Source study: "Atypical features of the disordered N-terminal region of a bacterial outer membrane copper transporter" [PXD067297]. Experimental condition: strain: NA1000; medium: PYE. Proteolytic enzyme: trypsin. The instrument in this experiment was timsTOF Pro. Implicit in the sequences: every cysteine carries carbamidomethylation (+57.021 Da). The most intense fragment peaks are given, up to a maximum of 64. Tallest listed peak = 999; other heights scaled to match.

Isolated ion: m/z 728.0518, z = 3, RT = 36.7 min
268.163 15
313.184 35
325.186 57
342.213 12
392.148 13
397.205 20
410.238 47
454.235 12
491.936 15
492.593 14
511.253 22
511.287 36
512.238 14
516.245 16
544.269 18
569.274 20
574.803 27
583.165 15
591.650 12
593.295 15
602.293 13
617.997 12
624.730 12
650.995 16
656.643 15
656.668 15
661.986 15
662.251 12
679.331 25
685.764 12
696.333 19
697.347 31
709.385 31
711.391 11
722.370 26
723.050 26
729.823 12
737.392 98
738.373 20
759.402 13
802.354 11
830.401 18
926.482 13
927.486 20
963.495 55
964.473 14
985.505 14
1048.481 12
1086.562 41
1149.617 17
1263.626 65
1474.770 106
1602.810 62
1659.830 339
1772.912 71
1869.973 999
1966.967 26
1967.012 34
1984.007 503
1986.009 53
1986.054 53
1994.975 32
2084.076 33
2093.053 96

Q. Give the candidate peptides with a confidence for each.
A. VVNPLGEPIDGKGPIQYTER
Match probability: 99%
Alternatives: -

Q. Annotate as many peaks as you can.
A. y5 = 696.333, y8 = 963.495, y10++ = 574.803, y11 = 1263.626, y13++ = 737.392, y14 = 1602.810, y15 = 1659.830, y16 = 1772.912, y17 = 1869.973, y18 = 1984.007, b3 = 313.184, b4 = 410.238, b7 = 709.385, y17-H2O++ = 926.482, y18-NH3 = 1966.967, precursor-NH3+++ = 722.370, int PLG = 268.163, int NPL = 325.186, int PLGE = 397.205, int PIDGK = 511.287